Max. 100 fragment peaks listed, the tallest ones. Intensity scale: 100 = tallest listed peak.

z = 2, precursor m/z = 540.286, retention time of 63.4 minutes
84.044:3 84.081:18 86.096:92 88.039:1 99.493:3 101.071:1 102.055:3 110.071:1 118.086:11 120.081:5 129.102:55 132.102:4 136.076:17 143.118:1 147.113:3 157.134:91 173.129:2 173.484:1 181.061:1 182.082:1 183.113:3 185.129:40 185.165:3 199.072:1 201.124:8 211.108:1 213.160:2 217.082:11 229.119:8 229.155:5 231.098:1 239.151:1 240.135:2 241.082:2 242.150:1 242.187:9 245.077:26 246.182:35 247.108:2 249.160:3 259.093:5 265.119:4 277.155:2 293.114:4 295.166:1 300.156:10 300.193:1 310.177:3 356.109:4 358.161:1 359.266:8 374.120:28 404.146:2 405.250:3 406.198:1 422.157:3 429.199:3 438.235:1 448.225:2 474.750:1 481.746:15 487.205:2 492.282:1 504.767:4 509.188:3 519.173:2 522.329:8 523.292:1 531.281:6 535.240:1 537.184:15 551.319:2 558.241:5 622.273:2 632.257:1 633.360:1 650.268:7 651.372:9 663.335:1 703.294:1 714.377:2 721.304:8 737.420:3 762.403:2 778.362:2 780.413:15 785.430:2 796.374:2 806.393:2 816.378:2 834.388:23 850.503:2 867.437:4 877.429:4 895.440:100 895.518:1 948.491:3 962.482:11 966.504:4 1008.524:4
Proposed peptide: ALDEEYLKV
Confidence in the match: 0.99
Mods: none; Elemental formula: C49H78N10O17; Calculated monoisotopic mass: 1078.5546 Da; Matched intensity: 83%; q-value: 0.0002; From protein: Tyrosine--tRNA ligase, cytoplasmic (YARS1, P54577); Location: 171-179; Neutral mass: 1078.557 Da; Residues whose order the peaks leave open: none
Interpreted peaks: 118.09 y1, 246.18 y2, 359.27 y3, 522.33 y4, 651.37 y5, 780.41 y6, 895.44 y7, 448.23 y7++, 1008.52 y8, 504.77 y8++, 185.13 b2, 300.16 b3, 429.20 b4, 558.24 b5, 721.30 b6, 834.39 b7, 962.48 b8, 481.75 b8++, 229.16 y2-NH3, 633.36 y5-H2O, 762.40 y6-H2O, 877.43 y7-H2O, 703.29 b6-H2O, 816.38 b7-H2O, 157.13 a2, 806.39 a7, 531.28 p-H2O++, 201.12 int LD-CO, 217.08 int DE-CO, 229.12 int LD, 231.10 int EE-CO, 241.08 int EE-H2O, 242.19 int LK, 245.08 int DE, 249.16 int YL-CO, 259.09 int EE, 265.12 int EY-CO, 277.16 int YL, 293.11 int EY, 356.11 int DEE-H2O, 358.16 int LDE, 374.12 int DEE, 404.15 int EEY-H2O, 405.25 int YLK, 406.20 int EYL, 422.16 int EEY, 487.21 int LDEE, 535.24 int EEYL, 537.18 int DEEY, 84.04 imm(E-H2O), 84.08 imm(K-NH3), 86.10 imm(L/I), 88.04 imm(D), 102.06 imm(E), 136.08 imm(Y)

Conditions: Species of origin: Homo sapiens. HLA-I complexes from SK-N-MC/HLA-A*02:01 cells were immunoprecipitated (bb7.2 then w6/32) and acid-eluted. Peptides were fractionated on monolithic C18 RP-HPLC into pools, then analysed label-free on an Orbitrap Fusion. Sample conditions: run type: fraction series; strain: SK-N-MC expressing HLA-A*02:01; material: cells; health: Ewing sarcoma; treatment: interferon gamma; dose: 100 IU/mL; time: 24 h; extract: HLA class I peptides (bb7.2 immunoprecipitation); fraction: 1. Measurement was carried out with no protease digestion. Mass spectrometer: Orbitrap Fusion. Fragmentation method: HCD.